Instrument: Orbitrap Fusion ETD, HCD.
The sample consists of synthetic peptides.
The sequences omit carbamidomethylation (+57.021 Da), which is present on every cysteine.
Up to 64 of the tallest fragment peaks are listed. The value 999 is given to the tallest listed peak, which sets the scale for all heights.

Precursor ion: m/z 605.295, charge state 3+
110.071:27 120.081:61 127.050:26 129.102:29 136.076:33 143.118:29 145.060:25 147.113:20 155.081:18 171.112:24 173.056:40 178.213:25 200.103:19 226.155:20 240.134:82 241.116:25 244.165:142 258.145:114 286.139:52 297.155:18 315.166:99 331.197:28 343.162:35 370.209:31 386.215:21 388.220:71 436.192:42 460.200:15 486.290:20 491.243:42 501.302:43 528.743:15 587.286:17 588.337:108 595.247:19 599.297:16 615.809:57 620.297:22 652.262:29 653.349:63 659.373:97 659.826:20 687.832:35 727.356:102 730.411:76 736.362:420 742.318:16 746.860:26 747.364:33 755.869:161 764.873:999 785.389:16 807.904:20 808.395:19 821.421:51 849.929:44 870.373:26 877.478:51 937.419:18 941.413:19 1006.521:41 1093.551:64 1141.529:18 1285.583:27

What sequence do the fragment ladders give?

Precursor m/z 605.295, charge 3+, neutral mass 1812.863 Da.

The y-ion series, read from the C-terminus, with a start of 19.018 (water plus a proton):
y1 147.113: +128.095 = K
y2 244.165: +97.052 = P
y3 331.197: +87.032 = S
y4 388.220: +57.023 = G
y5 501.302: +113.082 = L/I
y6 588.337: +87.035 = S
y7 659.373: +71.036 = A
y8 730.411: +71.038 = A
y9 877.478: +147.067 = F
y10 1006.521: +129.043 = E
y11 1093.551: +87.030 = S
End of the y ladder to MH+: 720.32 = unidentified residues

The b ions, taken from the N-terminus, build up from a proton (1.007):
b2 173.056: +172.049 = a gap, perhaps D + G
b3 286.139: +113.083 = L/I
b4 343.162: +57.023 = G

Between the cleavages of b 343.162 and y 1093.551, by the precursor mass: 378.16 = unidentified residues

These singly charged ions give only part of the sequence: <172.049>LG<378.16>SEFAASLGSPK. I and L are not distinguished.

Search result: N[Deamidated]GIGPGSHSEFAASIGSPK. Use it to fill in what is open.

172.049 Da is N[Deamidated]G, whose residues add up to 172.048.
378.16 Da is PGSH, whose residues add up to 378.165.
The whole peptide comes to 1812.864 Da, against 1812.863 measured.

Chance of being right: 0.98
Peak identities:
imm(H)	110.071
imm(F)	120.081
y1-H2O+	129.102
GI-CO internal	143.118
a2+	145.060
y1+	147.113
GP internal	155.081
GI internal	171.112
b2+	173.056
y2-H2O+	226.155
y2+	244.165
a3+	258.145
b3+	286.139
a4+	315.166
y3+	331.197
b4+	343.162
y4-H2O+	370.209
y4+	388.220
b10-H2O++	460.200
y5+	501.302
y6+	588.337
PGSHSE internal	595.247
precursor-H2O+++	599.297
y12++	615.809
y7+	659.373
y14++	687.832
y15-H2O++	727.356
y8+	730.411
y15++	736.362
y16-H2O++	755.869
y16++	764.873
y17++	821.421
y18++	849.929
y9+	877.478
y10+	1006.521
y11+	1093.551